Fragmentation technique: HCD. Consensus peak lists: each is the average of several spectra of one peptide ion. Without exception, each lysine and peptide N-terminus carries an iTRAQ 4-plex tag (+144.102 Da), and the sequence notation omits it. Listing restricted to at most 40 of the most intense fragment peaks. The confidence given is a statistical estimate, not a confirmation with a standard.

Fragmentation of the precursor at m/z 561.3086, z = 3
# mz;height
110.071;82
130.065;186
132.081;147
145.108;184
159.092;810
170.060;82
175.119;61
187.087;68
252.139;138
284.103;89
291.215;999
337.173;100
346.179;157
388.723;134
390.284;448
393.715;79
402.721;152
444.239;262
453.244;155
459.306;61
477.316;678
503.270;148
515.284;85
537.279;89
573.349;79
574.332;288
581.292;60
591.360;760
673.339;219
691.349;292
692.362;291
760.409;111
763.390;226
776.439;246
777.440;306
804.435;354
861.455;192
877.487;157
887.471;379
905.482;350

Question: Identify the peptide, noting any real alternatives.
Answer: RSDTSLTWNSVK (confident, 99%)

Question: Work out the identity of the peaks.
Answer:
- 291.215: y1
- 159.092: imm(W)
- 591.360: y4
- 477.316: y3
- 390.284: y2
- 887.471: b7-H2O
- 804.435: b6
- 905.482: b7
- 777.440: y5
- 691.349: b5
- 574.332: y4-NH3
- 444.239: b7-H2O(2+)
- 776.439: a6
- 673.339: b5-H2O
- 861.455: y6-NH3
- 145.108: whole tag
- 346.179: b5(2+)
- 877.487: a7
- 453.244: b7(2+)
- 402.721: b6(2+)
- 503.270: b3
- 252.139: b3(2+)
- 760.409: y5-NH3
- 337.173: b5-H2O(2+)
- 537.279: b8-H2O(2+)
- 573.349: y4-H2O
- 393.715: b6-H2O(2+)
- 459.306: y3-H2O